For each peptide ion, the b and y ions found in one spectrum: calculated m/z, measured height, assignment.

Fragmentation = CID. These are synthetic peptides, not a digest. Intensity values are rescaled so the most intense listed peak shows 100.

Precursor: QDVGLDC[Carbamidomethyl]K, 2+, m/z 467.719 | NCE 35
244.093 11 b2
307.143 50 y2
343.161 11 b3
346.176 22 y6^2
422.170 100 y3
535.254 17 y4
592.276 78 y5
628.294 22 b6
691.344 22 y6

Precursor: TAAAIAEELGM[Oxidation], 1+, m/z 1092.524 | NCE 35
428.250 4 b5
465.201 2 y4
499.287 5 b6
594.244 10 y5
628.330 14 b7
665.281 22 y6
757.373 74 b8
778.365 12 y7
849.402 10 y8
870.457 100 b9
920.439 13 y9
927.478 80 b10
991.477 1 y10

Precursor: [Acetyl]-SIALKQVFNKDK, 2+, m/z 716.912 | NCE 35
243.134 20 b2
262.140 13 y2
314.171 63 b3
342.208 1 b6^2
390.235 14 y3
391.742 2 b7^2
427.255 19 b4
503.788 11 y8^2
504.278 18 y4
522.298 2 b9^2
555.350 4 b5
560.330 14 y9^2
586.345 3 b10^2
595.848 20 y10^2
643.859 100 b11^2
651.346 38 y5
652.390 61 y11^2
683.409 13 b6
750.414 26 y6
782.477 17 b7
878.473 48 y7
929.545 7 b8
1006.568 48 y8
1043.588 7 b9
1119.652 18 y9
1171.683 15 b10
1190.689 9 y10
1286.710 12 b11

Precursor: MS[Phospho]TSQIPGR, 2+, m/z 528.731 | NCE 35
175.119 3 y1
232.140 3 y2
299.046 4 b2
329.193 100 y3
379.711 2 y7^2
400.094 1 b3
442.277 25 y4
463.211 2 y8^2
487.126 3 b4
570.336 6 y5
615.184 5 b5
657.368 6 y6
728.268 16 b6
758.416 7 y7
825.321 1 b7
925.414 2 y8

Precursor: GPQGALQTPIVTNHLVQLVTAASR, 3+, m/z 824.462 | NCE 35
262.151 2 y2
283.140 3 b3
340.162 2 b4
359.216 2 y7^2
404.225 2 y4
411.199 8 b5
423.246 1 y8^2
505.273 10 y5
524.283 16 b6
597.851 9 y11^2
604.341 9 y6
652.341 11 b7
654.873 3 y12^2
705.397 10 y13^2
707.875 4 b14^2
717.425 6 y7
753.389 10 b8
754.931 6 y14^2
764.418 13 b15^2
813.952 10 b16^2
845.484 12 y8
859.999 64 y16^2
877.981 4 b17^2
910.523 85 y17^2
934.523 5 b18^2
944.552 20 y9
963.526 2 b10
974.552 56 y18^2
984.057 6 b19^2
1031.094 100 y19^2
1034.581 3 b20^2
1057.636 17 y10
1062.594 2 b11
1066.613 33 y20^2
1095.124 76 y21^2
1105.618 5 b22^2
1149.134 3 b23^2
1159.153 12 y22^2
1163.642 1 b12
1194.695 3 y11
1277.685 1 b13
1308.738 1 y12
1409.786 3 y13
1508.854 1 y14

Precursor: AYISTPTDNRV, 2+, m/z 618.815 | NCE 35
235.108 13 b2
348.192 16 b3
351.182 1 y6^2
388.230 6 y3
401.706 2 y7^2
435.224 8 b4
445.222 2 y8^2
501.764 30 y9^2
503.257 2 y4
536.271 18 b5
560.275 10 b10^2
583.296 4 y10^2
604.305 2 y5
701.358 100 y6
802.405 21 y7
849.399 2 b8
889.437 44 y8
1002.521 10 y9

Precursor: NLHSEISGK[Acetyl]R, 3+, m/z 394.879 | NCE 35
173.116 2 y2^2
175.119 8 y1
183.100 3 b3^2
201.627 15 y3^2
226.616 2 b4^2
228.134 7 b2
245.143 63 y4^2
291.138 9 b5^2
301.685 16 y5^2
345.224 13 y2
347.680 34 b6^2
365.193 3 b3
366.206 18 y6^2
402.246 54 y3
419.706 3 b8^2
452.225 2 b4
478.251 81 y8^2
489.278 100 y4
504.759 9 b9^2
534.793 75 y9^2
581.268 29 b5
602.362 4 y5
694.352 30 b6
781.384 3 b7

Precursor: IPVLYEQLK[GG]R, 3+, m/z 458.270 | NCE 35
175.119 6 y1
211.144 6 b2
265.674 6 y3^2
310.213 5 b3
329.703 4 y4^2
394.225 3 y5^2
417.257 33 y2
423.297 5 b4
475.756 6 y6^2
530.341 25 y3
532.298 9 y7^2
581.833 23 y8^2
586.360 10 b5
599.845 1 b9^2
630.359 100 y9^2
658.399 8 y4
715.403 10 b6
787.442 1 y5
843.461 14 b7
950.505 1 y6
956.545 1 b8

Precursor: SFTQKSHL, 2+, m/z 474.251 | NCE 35
235.108 35 b2
242.648 2 y4^2
269.161 15 y2
336.155 13 b3
340.174 2 b6^2
356.193 20 y3
357.201 100 y6^2
408.704 92 b7^2
430.735 20 y7^2
464.214 2 b4
484.288 19 y4
592.309 4 b5
612.346 26 y5
679.341 9 b6
713.394 100 y6
816.400 8 b7

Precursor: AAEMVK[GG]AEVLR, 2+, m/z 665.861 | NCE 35
272.124 17 b3
288.203 27 y2
294.179 9 y5^2
372.689 3 b6^2
387.271 36 y3
403.165 24 b4
415.248 11 y6^2
464.782 14 y7^2
472.729 2 b8^2
502.233 51 b5
516.314 45 y4
530.303 47 y8^2
578.805 4 b10^2
587.351 94 y5
594.824 45 y9^2
630.342 24 y10^2
744.371 49 b6
815.408 17 b7
829.489 100 y6
928.557 51 y7
944.451 17 b8
1043.519 20 b9
1059.598 17 y8
1156.603 23 b10
1188.641 2 y9